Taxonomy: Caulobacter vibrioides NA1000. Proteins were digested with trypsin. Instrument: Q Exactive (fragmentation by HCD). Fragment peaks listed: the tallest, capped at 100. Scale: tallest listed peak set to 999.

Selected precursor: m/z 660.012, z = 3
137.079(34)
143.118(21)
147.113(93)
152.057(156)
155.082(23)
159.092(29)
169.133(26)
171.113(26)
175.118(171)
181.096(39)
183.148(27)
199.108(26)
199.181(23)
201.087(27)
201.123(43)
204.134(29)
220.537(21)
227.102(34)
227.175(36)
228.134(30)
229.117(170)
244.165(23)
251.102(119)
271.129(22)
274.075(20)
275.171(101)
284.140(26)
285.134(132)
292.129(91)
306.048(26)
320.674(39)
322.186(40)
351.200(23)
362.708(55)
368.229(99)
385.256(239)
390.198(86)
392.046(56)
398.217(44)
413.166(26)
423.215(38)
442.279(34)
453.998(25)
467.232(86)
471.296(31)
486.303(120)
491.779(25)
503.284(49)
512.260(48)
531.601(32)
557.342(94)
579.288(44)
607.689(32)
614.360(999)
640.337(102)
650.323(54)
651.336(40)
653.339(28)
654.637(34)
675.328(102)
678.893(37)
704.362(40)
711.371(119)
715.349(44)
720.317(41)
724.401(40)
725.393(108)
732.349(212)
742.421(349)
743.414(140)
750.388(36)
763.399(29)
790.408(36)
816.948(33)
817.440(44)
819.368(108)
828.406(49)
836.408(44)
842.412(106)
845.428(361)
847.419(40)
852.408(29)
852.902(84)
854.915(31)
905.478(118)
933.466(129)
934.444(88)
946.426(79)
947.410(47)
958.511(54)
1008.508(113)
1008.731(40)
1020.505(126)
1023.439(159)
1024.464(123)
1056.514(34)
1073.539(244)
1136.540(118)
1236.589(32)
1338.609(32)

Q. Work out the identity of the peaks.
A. y1 +R at 175.12; y3 +PL at 385.26; y4 +T at 486.30; y5 +A at 557.34; y6 +G at 614.36; y7 +Q at 742.42; y8 +Y at 905.48; y9 +D at 1020.51; b2 +FH at 285.13; b3 +L at 398.22; b4 +N at 512.26; b5 +Y at 675.33; b6 +G at 732.35; b7 +L at 845.43; b7(2+) at 423.22; b8 +L at 958.51; b9 +D at 1073.54; b10 +Y at 1236.59; y3-17 at 368.23; y7-18 at 724.40; y7-17 at 725.39; y7-18(2+) at 362.71; b7-17 at 828.41; b9-17 at 1056.51; internal-GL-28 at 143.12; internal-GL at 171.11; internal-TP-18 at 181.10; internal-TP at 199.11; internal-LL-28 at 199.18; internal-LD-28 at 201.12; internal-LL at 227.18; internal-LN at 228.13; internal-LD at 229.12; internal-YQ at 292.13

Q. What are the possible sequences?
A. FHLNYGLLDYQGATPLR
Certainty: 99%

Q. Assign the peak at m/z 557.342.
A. m/z 557.342 is identified as y5, representing the last 5 residues (ATPLR), charge 1+.

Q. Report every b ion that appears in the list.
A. b2, b3, b4, b5, b6, b7, b8, b9 and b10.